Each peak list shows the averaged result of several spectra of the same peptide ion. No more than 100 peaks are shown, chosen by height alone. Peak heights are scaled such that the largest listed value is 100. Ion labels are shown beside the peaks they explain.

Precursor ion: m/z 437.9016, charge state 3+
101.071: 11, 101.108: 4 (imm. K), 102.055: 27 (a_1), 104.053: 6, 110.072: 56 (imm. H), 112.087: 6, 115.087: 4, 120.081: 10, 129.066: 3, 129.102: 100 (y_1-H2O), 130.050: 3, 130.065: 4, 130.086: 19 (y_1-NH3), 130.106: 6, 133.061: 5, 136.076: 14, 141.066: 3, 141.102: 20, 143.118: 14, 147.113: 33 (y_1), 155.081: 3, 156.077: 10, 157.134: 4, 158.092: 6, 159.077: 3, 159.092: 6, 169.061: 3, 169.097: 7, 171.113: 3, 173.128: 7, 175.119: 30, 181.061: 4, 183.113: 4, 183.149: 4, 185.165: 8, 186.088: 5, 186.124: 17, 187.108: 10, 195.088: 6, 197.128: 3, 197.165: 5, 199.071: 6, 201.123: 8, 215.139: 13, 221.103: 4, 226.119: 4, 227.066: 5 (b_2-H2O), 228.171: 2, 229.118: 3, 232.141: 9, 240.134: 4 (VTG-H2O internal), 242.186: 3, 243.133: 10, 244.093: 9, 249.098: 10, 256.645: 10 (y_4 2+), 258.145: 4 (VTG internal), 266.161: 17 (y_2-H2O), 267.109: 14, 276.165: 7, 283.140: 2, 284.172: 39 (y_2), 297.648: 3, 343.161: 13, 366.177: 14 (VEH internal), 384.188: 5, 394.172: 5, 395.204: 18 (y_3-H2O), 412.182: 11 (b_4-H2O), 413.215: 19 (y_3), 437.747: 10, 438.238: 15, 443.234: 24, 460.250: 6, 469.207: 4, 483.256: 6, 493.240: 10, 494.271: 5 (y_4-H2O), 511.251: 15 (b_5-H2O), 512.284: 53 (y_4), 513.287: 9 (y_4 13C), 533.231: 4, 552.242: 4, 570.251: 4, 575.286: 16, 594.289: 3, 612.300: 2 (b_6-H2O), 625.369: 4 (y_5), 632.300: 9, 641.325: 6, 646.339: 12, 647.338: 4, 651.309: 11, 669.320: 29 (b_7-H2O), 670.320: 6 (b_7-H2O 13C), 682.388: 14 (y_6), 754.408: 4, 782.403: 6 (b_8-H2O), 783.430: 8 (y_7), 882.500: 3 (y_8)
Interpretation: EN(deam)GKVTGIVEHK
P(correct): 99%
Explained intensity: 50%
Bond coverage: 8 of 11
Order not shown by the fragments: E1-K4

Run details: The analysed material came from Escherichia coli. Fragmentation = HCD.